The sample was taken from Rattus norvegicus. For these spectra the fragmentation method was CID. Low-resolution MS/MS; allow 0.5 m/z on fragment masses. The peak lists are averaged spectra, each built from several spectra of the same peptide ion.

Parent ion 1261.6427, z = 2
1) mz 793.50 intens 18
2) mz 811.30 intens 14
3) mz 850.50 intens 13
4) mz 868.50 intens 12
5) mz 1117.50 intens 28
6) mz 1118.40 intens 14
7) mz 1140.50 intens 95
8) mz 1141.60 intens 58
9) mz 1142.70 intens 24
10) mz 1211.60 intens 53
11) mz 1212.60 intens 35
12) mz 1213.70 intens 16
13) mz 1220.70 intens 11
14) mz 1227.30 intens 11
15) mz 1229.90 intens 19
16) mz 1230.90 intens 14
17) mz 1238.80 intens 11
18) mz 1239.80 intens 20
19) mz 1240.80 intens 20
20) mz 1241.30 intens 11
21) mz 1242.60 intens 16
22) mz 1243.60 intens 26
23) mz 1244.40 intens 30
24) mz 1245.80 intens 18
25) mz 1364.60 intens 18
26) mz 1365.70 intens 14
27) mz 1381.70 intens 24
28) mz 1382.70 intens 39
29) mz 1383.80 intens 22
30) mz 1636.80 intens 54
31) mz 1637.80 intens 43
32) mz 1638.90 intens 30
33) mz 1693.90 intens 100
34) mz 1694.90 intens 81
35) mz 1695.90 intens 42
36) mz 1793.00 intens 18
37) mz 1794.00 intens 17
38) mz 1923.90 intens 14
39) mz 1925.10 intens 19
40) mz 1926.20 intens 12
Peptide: STTPVIMVGPGTGIAPFM(+15.99)GFIQER
Est. probability: 90%
Alternative assignments: none found
Molecular formula: C113H180N28O33S2; Explained intensity: 58%; Species: Rattus norvegicus
Matched peaks:
1) mz 793.50 intens 18 "unassigned"
2) mz 811.30 intens 14 "b8-H2O"
3) mz 850.50 intens 13 "unassigned"
4) mz 868.50 intens 12 "b9-H2O"
5) mz 1117.50 intens 28 "unassigned"
6) mz 1118.40 intens 14 "unassigned"
7) mz 1140.50 intens 95 "y9"
8) mz 1141.60 intens 58 "unassigned"
9) mz 1142.70 intens 24 "unassigned"
10) mz 1211.60 intens 53 "y10"
11) mz 1212.60 intens 35 "y10 isotope"
12) mz 1213.70 intens 16 "unassigned"
13) mz 1220.70 intens 11 "unassigned"
14) mz 1227.30 intens 11 "unassigned"
15) mz 1229.90 intens 19 "unassigned"
16) mz 1230.90 intens 14 "unassigned"
17) mz 1238.80 intens 11 "unassigned"
18) mz 1239.80 intens 20 "unassigned"
19) mz 1240.80 intens 20 "unassigned"
20) mz 1241.30 intens 11 "unassigned"
21) mz 1242.60 intens 16 "unassigned"
22) mz 1243.60 intens 26 "unassigned"
23) mz 1244.40 intens 30 "unassigned"
24) mz 1245.80 intens 18 "unassigned"
25) mz 1364.60 intens 18 "y12-NH3 or b15-H2O"
26) mz 1365.70 intens 14 "unassigned"
27) mz 1381.70 intens 24 "y12"
28) mz 1382.70 intens 39 "b15"
29) mz 1383.80 intens 22 "b15 isotope"
30) mz 1636.80 intens 54 "y15"
31) mz 1637.80 intens 43 "y15 isotope"
32) mz 1638.90 intens 30 "unassigned"
33) mz 1693.90 intens 100 "y16"
34) mz 1694.90 intens 81 "y16 isotope"
35) mz 1695.90 intens 42 "unassigned"
36) mz 1793.00 intens 18 "y17"
37) mz 1794.00 intens 17 "y17 isotope"
38) mz 1923.90 intens 14 "y18"
39) mz 1925.10 intens 19 "y18 isotope"
40) mz 1926.20 intens 12 "unassigned"